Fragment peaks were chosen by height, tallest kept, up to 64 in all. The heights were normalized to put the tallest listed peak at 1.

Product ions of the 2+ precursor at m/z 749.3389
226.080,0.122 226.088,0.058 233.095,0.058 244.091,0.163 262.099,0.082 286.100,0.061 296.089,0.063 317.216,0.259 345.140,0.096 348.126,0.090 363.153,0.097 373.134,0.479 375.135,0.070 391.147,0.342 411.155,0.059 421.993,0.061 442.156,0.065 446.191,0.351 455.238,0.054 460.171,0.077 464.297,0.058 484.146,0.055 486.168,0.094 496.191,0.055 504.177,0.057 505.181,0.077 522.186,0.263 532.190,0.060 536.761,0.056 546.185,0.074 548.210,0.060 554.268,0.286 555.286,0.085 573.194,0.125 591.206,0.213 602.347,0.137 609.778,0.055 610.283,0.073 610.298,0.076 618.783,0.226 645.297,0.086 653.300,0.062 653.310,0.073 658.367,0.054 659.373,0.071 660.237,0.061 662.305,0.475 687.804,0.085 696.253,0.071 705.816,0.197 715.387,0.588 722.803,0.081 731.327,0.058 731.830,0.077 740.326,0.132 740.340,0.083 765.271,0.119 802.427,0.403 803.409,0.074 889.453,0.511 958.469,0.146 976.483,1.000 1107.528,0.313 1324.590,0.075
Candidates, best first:
  SSSEMSSSGGHFGLK: 0.99
Modified residues: none; Calculated monoisotopic mass: 1496.6566 Da; Share of listed intensity explained: 69%; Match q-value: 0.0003; Protein match: Seminal vesicle secretory protein 5 (Svs5, P30933); Position in protein: 85-99; Measured neutral mass: 1496.663 Da; Residues whose order the peaks leave open: G10-F12, G13-K15
Peak assignments: 244.091 b3-H2O | 262.099 b3 | 317.216 y3 | 363.153 a4 | 373.134 b4-H2O | 391.147 b4 | 455.238 internal-HFGL | 504.177 b5-H2O | 522.186 b5 | 554.268 y11++ | 591.206 b6-H2O | 609.778 y12-H2O++ | 610.283 y12-NH3++ | 618.783 y12++ | 653.300 y13-H2O++ | 658.367 y6 | 662.305 y13++ | 696.253 b7 | 705.816 y14++ | 715.387 y7 | 740.326 prec-H2O++ | 765.271 b8-H2O | 802.427 y8 | 889.453 y9 | 958.469 y10-H2O | 976.483 y10 | 1107.528 y11

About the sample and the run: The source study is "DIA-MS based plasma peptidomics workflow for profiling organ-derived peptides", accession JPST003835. The sample was obtained from Mus musculus. Experimental condition: material: muscle; extract: endogenous peptide extract. Prep note: protease digestion skipped. Tandem mass spectra were obtained on timsTOF HT.